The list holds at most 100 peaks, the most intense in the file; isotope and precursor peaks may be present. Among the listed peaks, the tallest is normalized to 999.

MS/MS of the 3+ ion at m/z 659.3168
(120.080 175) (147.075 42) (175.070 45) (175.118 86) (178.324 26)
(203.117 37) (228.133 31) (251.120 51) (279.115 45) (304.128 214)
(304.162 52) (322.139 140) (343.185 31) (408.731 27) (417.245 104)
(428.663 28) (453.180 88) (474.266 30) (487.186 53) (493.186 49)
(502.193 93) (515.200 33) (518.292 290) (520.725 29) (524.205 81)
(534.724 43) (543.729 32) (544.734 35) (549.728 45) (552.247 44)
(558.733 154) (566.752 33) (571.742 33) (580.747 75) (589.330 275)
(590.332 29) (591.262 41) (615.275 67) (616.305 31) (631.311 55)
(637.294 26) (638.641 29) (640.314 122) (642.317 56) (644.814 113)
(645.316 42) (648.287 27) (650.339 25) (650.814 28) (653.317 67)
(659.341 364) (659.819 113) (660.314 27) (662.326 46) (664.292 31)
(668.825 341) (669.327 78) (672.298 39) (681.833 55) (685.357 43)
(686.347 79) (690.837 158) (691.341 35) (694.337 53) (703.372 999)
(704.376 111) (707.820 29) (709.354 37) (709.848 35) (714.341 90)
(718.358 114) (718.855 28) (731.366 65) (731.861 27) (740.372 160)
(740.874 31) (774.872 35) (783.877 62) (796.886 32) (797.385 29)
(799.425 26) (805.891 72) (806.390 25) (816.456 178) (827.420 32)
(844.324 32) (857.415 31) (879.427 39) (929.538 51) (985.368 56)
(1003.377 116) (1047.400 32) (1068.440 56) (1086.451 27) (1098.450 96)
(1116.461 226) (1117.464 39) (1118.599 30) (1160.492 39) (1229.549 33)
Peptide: SSFMVTPGSELINATIER with an aluminium ion in place of three protons (+23.958 Da) (unlocalised)
Confidence: fairly confident, 90%
Precursor neutral mass: 1974.929 Da
Annotated peaks: 120.080 is imm F, 147.075 is a2, 175.070 is b2, 175.118 is y1, 228.133 is IN internal, 251.120 is FM-CO internal, 279.115 is FM internal, 304.128 is b3-H2O, 304.162 is y2, 322.139 is b3, 343.185 is y6-H2O^2, 408.731 is y7^2, 417.245 is y3, 453.180 is b4, 518.292 is y4, 552.247 is b5, 589.330 is y5, 590.332 is y5+i, 653.317 is precursor-H2O^3, 662.326 is y12^2, 685.357 is y6-H2O, 686.347 is y6-NH3, 703.372 is y6, 704.376 is y6+i, 799.425 is y7-NH3, 816.456 is y7, 929.538 is y8, 1047.400 is b10, 1160.492 is b11

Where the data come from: Species in the dataset: Yarrowia lipolytica and Rhodotorula toruloides. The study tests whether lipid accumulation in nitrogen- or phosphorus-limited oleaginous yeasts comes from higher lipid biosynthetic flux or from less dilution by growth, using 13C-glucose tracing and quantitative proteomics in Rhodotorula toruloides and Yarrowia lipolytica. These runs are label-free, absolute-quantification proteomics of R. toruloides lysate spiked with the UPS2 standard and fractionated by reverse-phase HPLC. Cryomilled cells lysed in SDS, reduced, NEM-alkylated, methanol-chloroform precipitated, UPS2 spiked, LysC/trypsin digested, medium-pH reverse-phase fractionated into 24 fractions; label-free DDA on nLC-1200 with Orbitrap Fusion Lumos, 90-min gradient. Peptides were produced with trypsin as the protease. Fragment ions were generated by HCD.